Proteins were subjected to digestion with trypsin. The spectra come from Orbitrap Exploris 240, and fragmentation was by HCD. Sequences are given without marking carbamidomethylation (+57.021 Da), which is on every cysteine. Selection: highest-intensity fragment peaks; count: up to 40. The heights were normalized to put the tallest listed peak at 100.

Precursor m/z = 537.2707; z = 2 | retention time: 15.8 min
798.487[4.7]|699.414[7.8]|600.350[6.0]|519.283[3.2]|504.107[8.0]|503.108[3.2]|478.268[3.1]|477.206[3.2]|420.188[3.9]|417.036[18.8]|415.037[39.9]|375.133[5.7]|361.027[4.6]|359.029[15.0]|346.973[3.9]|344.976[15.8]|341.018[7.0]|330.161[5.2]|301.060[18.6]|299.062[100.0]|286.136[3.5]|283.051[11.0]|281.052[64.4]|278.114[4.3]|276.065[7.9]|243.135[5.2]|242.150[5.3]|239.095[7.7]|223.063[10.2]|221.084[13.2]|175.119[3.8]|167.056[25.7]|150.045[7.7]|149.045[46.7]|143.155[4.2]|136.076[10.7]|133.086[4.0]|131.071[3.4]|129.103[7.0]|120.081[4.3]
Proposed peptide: CDVVVQTPR - 0.90
Modified residues: only the fixed ones
Molecular formula: C44H76N14O15S
Theoretical neutral mass: 1072.5335 Da
Precursor mass error: -6.2 ppm
Fragment matches:
mz,ion
175.119,y1
276.065,b2
375.133,b3
600.350,y5
699.414,y6
798.487,y7